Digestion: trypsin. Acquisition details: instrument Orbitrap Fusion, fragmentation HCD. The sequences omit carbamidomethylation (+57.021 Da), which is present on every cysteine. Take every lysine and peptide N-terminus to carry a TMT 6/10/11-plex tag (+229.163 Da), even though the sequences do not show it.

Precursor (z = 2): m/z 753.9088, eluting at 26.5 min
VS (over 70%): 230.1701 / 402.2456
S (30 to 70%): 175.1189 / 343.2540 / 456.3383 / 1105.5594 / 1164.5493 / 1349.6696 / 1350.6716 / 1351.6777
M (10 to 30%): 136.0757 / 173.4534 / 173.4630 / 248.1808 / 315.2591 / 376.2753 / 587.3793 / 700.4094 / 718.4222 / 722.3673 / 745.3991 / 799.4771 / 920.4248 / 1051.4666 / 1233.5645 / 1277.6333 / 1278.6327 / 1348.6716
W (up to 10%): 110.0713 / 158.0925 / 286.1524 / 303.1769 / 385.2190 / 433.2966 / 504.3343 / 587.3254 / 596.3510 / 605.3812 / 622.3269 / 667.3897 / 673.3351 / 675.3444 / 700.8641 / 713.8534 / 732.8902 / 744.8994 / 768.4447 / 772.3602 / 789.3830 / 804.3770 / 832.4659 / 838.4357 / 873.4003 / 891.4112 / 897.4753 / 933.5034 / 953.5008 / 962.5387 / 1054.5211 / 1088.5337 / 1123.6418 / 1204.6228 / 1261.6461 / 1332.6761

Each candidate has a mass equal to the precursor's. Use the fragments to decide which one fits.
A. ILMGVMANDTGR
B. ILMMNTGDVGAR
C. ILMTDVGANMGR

ILMMNTGDVGAR, labeled B.

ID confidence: 90%
Assignments: y_1-NH3 = 158.0925, y_1 = 175.1189, intact tag = 230.1701, y_3-NH3 = 286.1524, y_3 = 303.1769, a_1 = 315.2591, b_1 = 343.2540, y_4-NH3 = 385.2190, y_4 = 402.2456, b_2 = 456.3383, b_3 = 587.3793, y_7 = 675.3444, b_4-H2O = 700.4094, b_4 = 718.4222, prec-H2O²⁺ = 744.8994, y_8-NH3 = 772.3602, y_8 = 789.3830, b_5 = 832.4659, y_9 = 920.4248, b_6 = 933.5034, y_10 = 1051.4666, b_8-NH3 = 1088.5337, b_8 = 1105.5594, y_11 = 1164.5493, b_9 = 1204.6228, b_10 = 1261.6461, b_11 = 1332.6761